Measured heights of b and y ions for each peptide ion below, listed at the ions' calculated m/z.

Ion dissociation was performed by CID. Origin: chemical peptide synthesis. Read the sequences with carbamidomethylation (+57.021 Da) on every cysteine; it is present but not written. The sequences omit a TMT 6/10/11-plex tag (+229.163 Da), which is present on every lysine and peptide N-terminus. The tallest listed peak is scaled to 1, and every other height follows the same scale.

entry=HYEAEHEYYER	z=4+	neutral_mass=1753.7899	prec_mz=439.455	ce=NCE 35
175.1190/0.190 y1
184.1182/0.090 b1++
234.1161/0.040 y3++
265.6499/0.170 b2++
299.4681/0.020 y6+++
304.1616/0.270 y2
315.6477/0.160 y4++
330.1712/0.280 b3++
332.8294/0.480 b6+++
342.4823/0.040 y7+++
365.6897/0.150 b4++
366.1613/0.120 y8+++
367.2291/0.850 b1
375.8436/0.750 b7+++
380.1690/0.070 y5++
409.1755/0.050 y9+++
430.2110/0.740 b5++
448.6985/0.250 y6++
463.5300/0.280 y10+++
467.2249/0.650 y3
484.5525/0.370 b9+++
498.7405/1.000 b6++
513.2198/0.100 y7++
527.5667/0.080 b10+++
530.2924/0.100 b2
548.7383/0.790 y8++
563.2618/0.430 b7++
613.2596/0.340 y9++
630.2882/0.580 y4
644.7935/0.120 b8++
659.3350/0.050 b3
694.7913/0.160 y10++
726.3251/0.040 b9++
730.3721/0.030 b4
759.3308/0.180 y5
859.4147/0.230 b5
896.3897/0.020 y6
END

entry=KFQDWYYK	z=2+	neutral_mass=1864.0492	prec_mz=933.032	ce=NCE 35
376.2757/0.260 y1
489.2946/0.080 b4++
539.3391/0.140 y2
582.3343/0.020 b5++
587.4281/0.170 b1
663.8660/0.280 b6++
702.4024/0.120 y3
734.4965/0.050 b2
745.3976/0.030 b7++
862.5551/0.090 b3
888.4817/0.930 y4
977.5820/1.000 b4
1003.5087/0.080 y5
1131.5673/0.050 y6
1163.6614/0.070 b5
1278.6356/0.160 y7
1326.7247/0.100 b6
1489.7880/0.090 b7
END

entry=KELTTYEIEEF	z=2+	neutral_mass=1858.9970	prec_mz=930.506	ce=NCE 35
516.3287/0.060 b5++
587.4281/0.020 b1
597.8604/0.100 b6++
662.3817/0.630 b7++
716.4707/0.040 b2
718.9237/0.320 b8++
783.4450/0.910 b9++
829.3615/0.050 y6
847.9663/1.000 b10++
1031.4568/0.040 y8
1194.7135/0.040 b6
1323.7560/0.100 b7
1436.8401/0.060 b8
1565.8827/0.020 b9
END

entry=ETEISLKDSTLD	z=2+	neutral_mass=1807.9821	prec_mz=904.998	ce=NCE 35
359.2128/0.060 b1
460.2605/0.030 b2
589.3031/0.170 b3
630.3842/0.140 b7++
687.8976/1.000 b8++
702.3871/0.110 b4
731.4137/0.150 b9++
781.9375/0.360 b10++
789.4192/0.080 b5
838.4796/0.220 b11++
1020.5775/0.040 y7
1107.6095/0.140 y8
1220.6936/0.100 y9
1349.7361/0.030 y10
1450.7838/0.060 y11
END

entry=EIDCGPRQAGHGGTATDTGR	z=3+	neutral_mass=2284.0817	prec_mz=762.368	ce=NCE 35
333.1881/0.320 y3
359.2128/0.050 b1
472.2969/0.030 b2
486.7283/0.010 y10++
515.2390/0.020 y11++
529.2686/0.050 b7++
550.7576/0.010 y12++
587.3238/0.640 b3
593.2979/0.020 b8++
614.7869/0.010 y13++
620.2998/0.020 y6
657.3271/0.020 b10++
692.8375/0.010 y14++
721.3475/0.040 y7
725.8566/0.320 b11++
741.3638/0.070 y15++
747.3544/0.060 b4
778.3690/0.010 y8
782.8781/0.020 b13++
804.3759/0.040 b5
833.4019/0.040 b14++
835.3904/0.050 y9
849.8899/0.510 y17++
868.9204/0.020 b15++
901.4287/0.010 b6
907.4034/0.040 y18++
919.4443/0.010 b16++
963.9454/0.100 y19++
972.4493/0.010 y10
976.9578/1.000 b17++
1029.4708/0.030 y11
1055.9923/0.050 b19++
1057.5298/0.020 b7
1100.5079/0.020 y12
1228.5665/0.010 y13
END

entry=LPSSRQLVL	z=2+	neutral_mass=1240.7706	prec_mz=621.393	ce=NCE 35
231.1703/0.030 y2
343.2543/0.410 b1
344.2544/0.060 y3
385.7397/0.090 b5++
449.7690/0.060 b6++
450.2691/0.030 y8++
506.3111/0.230 b7++
527.3391/0.030 b3
555.8453/0.290 b8++
614.3711/0.010 b4
715.4461/0.010 y6
770.4722/0.030 b5
802.4781/0.020 y7
899.5309/1.000 y8
1011.6149/0.020 b7
END

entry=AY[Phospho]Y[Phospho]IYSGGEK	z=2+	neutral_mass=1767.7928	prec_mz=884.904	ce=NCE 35
301.2073/0.210 b1
376.2757/0.810 y1
505.3183/0.210 y2
544.2370/0.180 b2
562.3398/0.440 y3
613.2888/0.030 y8++
619.3613/0.970 y4
706.3933/1.000 y5
734.8036/0.060 y9++
787.2667/0.750 b3
869.4566/0.930 y6
900.3507/0.560 b4
982.5406/0.270 y7
1063.4141/0.890 b5
1150.4460/0.110 b6
1207.4675/0.190 b7
1225.5703/0.120 y8
1264.4890/0.180 b8
1393.5316/0.660 b9
1468.6000/0.190 y9
END

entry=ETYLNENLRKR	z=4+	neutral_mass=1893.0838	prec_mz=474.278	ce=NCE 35
175.1190/0.107 y1
266.6920/0.067 y2++
267.8589/0.053 y4+++
305.8732/0.573 y5+++
344.7426/0.053 y3++
348.8874/0.067 y6+++
359.2128/0.067 b1
386.9017/0.187 y7+++
401.2846/0.107 y4++
424.5964/0.187 y8+++
458.3061/0.347 y5++
460.2605/0.373 b2
512.6334/0.107 y10+++
522.8274/0.307 y6++
532.3768/0.013 y2
573.9980/0.440 b10+++
579.8489/1.000 y7++
623.3238/0.747 b3
636.3909/0.227 y8++
681.8644/0.040 b9++
717.9225/0.027 y9++
736.4079/0.160 b4
768.4464/0.080 y10++
850.4508/0.040 b5
979.4934/0.067 b6
END

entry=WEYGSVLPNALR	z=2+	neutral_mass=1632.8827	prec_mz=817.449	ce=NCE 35
288.2030/0.010 y2
342.2136/0.030 y6++
359.2401/0.050 y3
416.2495/0.280 b1
473.2831/0.020 y4
545.2921/0.730 b2
570.3358/0.530 y5
683.4199/0.290 y6
708.3555/0.320 b3
765.3769/0.140 b4
782.4883/0.130 y7
852.4089/0.260 b5
869.5203/0.140 y8
926.5418/0.550 y9
951.4774/0.480 b6
1064.5614/1.000 b7
1089.6051/0.840 y10
1218.6477/0.670 y11
1275.6571/0.060 b9
1346.6942/0.120 b10
1459.7783/0.180 b11
END